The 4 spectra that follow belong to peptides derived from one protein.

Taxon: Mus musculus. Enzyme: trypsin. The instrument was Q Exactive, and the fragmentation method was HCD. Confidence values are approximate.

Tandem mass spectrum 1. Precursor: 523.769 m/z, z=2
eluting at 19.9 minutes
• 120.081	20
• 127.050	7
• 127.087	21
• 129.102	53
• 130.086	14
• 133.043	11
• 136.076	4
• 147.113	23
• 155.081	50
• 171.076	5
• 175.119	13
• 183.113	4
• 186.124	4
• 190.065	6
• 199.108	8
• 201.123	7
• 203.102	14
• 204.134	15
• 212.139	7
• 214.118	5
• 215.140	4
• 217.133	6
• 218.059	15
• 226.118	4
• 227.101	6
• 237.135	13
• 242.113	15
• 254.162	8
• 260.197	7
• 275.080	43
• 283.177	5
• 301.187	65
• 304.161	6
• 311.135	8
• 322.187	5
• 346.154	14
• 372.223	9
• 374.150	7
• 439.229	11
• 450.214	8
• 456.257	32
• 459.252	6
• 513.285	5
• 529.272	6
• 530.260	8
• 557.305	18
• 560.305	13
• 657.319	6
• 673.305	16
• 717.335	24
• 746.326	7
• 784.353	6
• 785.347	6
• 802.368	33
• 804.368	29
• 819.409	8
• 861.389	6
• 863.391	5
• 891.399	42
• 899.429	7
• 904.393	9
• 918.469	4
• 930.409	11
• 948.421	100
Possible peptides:
1. C[+57.0215]GGVITSAPGK, 99%
Labelled peaks: y(1) at 147.113; y(2) at 204.134; y(3) at 301.187; y(4) at 372.223; y(5) at 459.252; y(6) at 560.305; b(2) at 218.059; b(3) at 275.080; b(4) at 374.150; y(1)-H2O at 129.102; y(1)-NH3 at 130.086; y(2)-H2O at 186.124; y(3)-H2O at 283.177; a(1) at 133.043; a(2) at 190.065; a(4) at 346.154; internal GGV at 214.118; internal APG at 226.118

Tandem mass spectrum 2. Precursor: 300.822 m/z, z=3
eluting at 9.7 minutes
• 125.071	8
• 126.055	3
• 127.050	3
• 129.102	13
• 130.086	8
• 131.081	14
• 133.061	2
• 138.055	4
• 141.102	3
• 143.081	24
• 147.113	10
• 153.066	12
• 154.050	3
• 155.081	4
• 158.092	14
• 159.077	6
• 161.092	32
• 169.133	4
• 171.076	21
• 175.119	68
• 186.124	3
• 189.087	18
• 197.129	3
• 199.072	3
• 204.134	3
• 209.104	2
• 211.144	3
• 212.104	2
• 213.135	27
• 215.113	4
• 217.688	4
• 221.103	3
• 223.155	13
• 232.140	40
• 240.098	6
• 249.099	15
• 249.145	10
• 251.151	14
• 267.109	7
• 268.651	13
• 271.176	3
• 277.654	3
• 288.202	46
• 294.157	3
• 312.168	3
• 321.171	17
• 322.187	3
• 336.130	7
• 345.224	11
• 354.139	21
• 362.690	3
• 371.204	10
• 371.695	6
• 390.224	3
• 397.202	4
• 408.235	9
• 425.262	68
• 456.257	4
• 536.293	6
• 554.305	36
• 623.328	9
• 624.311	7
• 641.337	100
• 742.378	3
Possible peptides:
1. ASTSEHIR, 99%
Labelled peaks: y(1) at 175.119; y(2) at 288.202; y(3) at 425.262; y(3)^2 at 213.135; y(4) at 554.305; y(4)^2 at 277.654; y(5) at 641.337; y(5)^2 at 321.171; y(6) at 742.378; y(6)^2 at 371.695; b(2) at 159.077; y(1)-NH3 at 158.092; y(2)-NH3 at 271.176; y(3)-NH3 at 408.235; y(4)-H2O at 536.293; y(4)-H2O^2 at 268.651; y(5)-H2O at 623.328; y(5)-NH3 at 624.311; y(5)-H2O^2 at 312.168; y(6)-H2O^2 at 362.690; a(2) at 131.081; internal ST-CO at 161.092; internal ST-H2O at 171.076; internal ST at 189.087; internal HI-CO at 223.155; internal EH-H2O at 249.099; internal HI at 251.151; internal EH at 267.109; internal SEH-H2O at 336.130; internal SEH at 354.139

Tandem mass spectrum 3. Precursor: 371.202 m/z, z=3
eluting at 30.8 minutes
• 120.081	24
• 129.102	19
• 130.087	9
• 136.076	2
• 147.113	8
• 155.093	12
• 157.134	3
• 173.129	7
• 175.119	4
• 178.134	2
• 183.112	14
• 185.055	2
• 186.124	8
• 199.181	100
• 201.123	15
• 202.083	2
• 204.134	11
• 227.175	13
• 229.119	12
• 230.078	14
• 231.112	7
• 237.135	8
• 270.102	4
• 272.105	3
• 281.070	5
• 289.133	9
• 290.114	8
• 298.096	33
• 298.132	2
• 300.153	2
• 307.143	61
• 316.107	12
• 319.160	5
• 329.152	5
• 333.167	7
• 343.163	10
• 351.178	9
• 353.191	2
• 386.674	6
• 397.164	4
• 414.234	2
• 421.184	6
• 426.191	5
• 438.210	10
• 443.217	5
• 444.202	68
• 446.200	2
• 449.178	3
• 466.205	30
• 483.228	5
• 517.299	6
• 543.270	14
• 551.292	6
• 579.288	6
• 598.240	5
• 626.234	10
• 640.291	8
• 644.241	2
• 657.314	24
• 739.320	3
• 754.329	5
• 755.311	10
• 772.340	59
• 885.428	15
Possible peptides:
1. ILLDNVHC[+57.0215]K, 99%
Labelled peaks: y(1) at 147.113; y(2) at 307.143; y(3) at 444.202; y(4) at 543.270; y(5) at 657.314; y(6) at 772.340; y(6)^2 at 386.674; y(7) at 885.428; y(7)^2 at 443.217; b(2) at 227.175; y(1)-H2O at 129.102; y(1)-NH3 at 130.087; y(2)-H2O at 289.133; y(2)-NH3 at 290.114; y(3)-H2O at 426.191; y(5)-NH3 at 640.291; y(6)-H2O at 754.329; y(6)-NH3 at 755.311; a(2) at 199.181; internal LD-CO at 201.123; internal DN-CO at 202.083; internal LD at 229.119; internal DN at 230.078; internal VH at 237.135; internal HC[+57.0215]-CO at 270.102; internal HC[+57.0215] at 298.096; internal LDN at 343.163; internal NVH at 351.178; internal VHC[+57.0215] at 397.164; internal DNVH at 466.205

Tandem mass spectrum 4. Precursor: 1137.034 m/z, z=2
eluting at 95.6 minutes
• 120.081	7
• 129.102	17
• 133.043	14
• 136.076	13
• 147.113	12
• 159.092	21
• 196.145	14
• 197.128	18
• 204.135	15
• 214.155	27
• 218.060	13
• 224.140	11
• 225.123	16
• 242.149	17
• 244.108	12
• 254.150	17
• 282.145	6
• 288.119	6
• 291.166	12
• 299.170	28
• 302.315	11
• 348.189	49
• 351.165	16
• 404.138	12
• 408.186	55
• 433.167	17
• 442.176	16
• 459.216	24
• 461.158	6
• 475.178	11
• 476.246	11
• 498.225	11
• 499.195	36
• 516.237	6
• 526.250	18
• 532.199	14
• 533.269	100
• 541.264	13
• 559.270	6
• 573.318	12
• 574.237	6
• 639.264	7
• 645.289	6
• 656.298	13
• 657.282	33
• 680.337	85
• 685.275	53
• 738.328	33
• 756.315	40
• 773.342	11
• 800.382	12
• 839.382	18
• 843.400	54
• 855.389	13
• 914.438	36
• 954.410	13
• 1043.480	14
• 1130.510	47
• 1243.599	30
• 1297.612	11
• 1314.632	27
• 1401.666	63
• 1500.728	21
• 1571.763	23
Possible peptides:
1. QLGC[+57.0215]GWAVSALSEAYFGQGSGK, 99%
Labelled peaks: y(1) at 147.113; y(2) at 204.135; y(3) at 291.166; y(4) at 348.189; y(5) at 476.246; y(6) at 533.269; y(7) at 680.337; y(8) at 843.400; y(9) at 914.438; y(10) at 1043.480; y(11) at 1130.510; y(12) at 1243.599; y(13) at 1314.632; y(14) at 1401.666; y(15) at 1500.728; y(16) at 1571.763; b(2) at 242.149; b(3) at 299.170; b(7) at 773.342; y(1)-H2O at 129.102; y(5)-NH3 at 459.216; y(6)-NH3 at 516.237; y(13)-NH3 at 1297.612; b(2)-H2O at 224.140; b(2)-NH3 at 225.123; b(3)-NH3 at 282.145; b(4)-NH3 at 442.176; b(5)-NH3 at 499.195; b(6)-NH3 at 685.275; b(7)-NH3 at 756.315; b(8)-NH3 at 855.389; a(2) at 214.155; internal GC[+57.0215] at 218.060; internal GW at 244.108; internal SEA at 288.119; internal C[+57.0215]GW at 404.138; internal GC[+57.0215]GW at 461.158; internal C[+57.0215]GWA at 475.178; F immonium at 120.081; C(cam) immonium at 133.043; Y immonium at 136.076; W immonium at 159.092

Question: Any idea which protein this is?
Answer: Putative DMBT1-like protein (Cdcp3, Q8BZE1).

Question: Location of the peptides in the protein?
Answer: QLGCGWAVSALSEAYFGQGSGK (184-205), ILLDNVHCK (206-214), CGGVITSAPGK (272-282), ASTSEHIR (303-310).

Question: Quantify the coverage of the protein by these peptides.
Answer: 50 of 841 residues, which is 6%.